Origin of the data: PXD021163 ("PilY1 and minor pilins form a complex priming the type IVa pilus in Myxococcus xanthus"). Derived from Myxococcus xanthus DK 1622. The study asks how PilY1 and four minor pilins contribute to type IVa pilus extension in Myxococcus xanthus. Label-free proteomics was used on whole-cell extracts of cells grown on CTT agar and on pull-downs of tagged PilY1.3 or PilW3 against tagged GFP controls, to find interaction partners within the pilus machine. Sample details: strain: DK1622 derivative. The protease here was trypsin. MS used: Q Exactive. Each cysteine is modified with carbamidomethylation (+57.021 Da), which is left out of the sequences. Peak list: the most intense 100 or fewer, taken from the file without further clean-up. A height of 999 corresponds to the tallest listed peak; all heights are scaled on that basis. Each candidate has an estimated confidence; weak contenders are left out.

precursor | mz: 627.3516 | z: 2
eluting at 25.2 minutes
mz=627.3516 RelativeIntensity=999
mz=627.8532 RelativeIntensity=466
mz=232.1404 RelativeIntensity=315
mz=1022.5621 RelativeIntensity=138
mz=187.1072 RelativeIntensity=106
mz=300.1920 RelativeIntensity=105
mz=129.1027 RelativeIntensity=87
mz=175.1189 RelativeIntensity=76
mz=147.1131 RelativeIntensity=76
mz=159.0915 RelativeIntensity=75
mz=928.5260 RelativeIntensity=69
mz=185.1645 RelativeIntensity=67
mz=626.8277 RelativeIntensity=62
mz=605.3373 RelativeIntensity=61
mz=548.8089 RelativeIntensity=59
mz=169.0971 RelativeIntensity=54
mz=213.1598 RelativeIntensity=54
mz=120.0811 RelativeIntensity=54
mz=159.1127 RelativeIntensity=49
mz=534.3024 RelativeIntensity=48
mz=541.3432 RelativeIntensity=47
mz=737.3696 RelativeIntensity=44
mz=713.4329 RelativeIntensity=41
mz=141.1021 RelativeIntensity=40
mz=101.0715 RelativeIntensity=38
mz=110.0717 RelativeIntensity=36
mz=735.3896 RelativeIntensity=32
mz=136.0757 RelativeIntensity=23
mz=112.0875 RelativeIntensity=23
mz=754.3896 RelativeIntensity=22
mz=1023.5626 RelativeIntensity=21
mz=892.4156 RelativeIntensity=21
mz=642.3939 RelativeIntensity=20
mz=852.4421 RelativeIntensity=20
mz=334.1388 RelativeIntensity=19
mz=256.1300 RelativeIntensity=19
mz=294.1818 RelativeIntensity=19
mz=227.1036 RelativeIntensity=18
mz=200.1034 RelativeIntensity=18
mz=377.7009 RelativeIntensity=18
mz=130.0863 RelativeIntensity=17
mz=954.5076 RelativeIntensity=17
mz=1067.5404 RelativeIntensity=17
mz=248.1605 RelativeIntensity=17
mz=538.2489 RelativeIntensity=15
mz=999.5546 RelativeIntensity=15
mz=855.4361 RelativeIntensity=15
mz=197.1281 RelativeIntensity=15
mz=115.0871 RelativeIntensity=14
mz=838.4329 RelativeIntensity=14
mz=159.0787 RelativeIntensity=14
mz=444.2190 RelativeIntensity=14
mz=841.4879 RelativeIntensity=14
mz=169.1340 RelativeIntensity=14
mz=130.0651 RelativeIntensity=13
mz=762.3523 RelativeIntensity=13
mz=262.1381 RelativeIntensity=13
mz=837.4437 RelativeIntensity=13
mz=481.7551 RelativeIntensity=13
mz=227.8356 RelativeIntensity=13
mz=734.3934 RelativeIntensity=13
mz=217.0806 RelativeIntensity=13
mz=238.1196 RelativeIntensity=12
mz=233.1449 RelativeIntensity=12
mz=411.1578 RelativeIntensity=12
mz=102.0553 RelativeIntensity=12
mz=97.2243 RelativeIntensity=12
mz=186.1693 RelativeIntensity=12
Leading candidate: SVLVTPGRPDGR [very strong, 99%]
Formula: C53H92N18O17 | Calculated monoisotopic mass: 1252.6888 Da | Precursor mass error: -0.1 ppm | Explained intensity: 69% | Cleavages seen: 7 of 11 | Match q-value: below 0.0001 | Organism: Myxococcus xanthus | Precursor neutral mass: 1252.689 Da | Stretches of unproven order: S1-V2, P6-R8, P9-D10
Labelled peaks: 112.0875 is R-NH3 immonium, 159.1127 is a2, 169.0971 is b2-H2O, 175.1189 is y1, 185.1645 is int(VL-CO), 186.1693 is int(VL-CO) isotope, 187.1072 is b2, 213.1598 is int(VL), 232.1404 is y2, 233.1449 is y2 isotope, 238.1196 is int(TPG-H2O), 256.1300 is int(TPG), 300.1920 is b3, 377.7009 is y7^2+, 444.2190 is y4, 534.3024 is y10^2+, 627.3516 is precursor^2+, 627.8532 is precursor^2+ isotope, 737.3696 is y7-NH3, 754.3896 is y7, 855.4361 is y8, 954.5076 is y9, 1022.5621 is b10, 1023.5626 is b10 isotope